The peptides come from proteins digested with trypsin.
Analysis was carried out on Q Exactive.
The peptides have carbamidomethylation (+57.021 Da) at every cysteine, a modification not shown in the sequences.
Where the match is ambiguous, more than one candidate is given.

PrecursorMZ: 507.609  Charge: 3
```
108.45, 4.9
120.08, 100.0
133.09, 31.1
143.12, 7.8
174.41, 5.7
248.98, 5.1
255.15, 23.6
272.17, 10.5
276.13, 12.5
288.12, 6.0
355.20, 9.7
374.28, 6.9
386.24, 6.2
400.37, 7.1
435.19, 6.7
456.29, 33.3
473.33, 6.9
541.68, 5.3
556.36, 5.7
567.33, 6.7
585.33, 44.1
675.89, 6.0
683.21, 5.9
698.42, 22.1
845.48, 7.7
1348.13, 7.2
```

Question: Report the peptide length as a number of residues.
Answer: 13 residues long.

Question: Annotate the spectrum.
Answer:
- y2 +PR, 272.17
- y4 +AL, 456.29
- y5 +E, 585.33
- y6 +L, 698.42
- y7 +F, 845.48
- b3 +ETG, 288.12
- y2-NH3, 255.15
- y5-H2O, 567.33
- internal FQ, 276.13
- F immonium, 120.08

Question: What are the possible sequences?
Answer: {"ETGIFQFLEALPR": "99%"}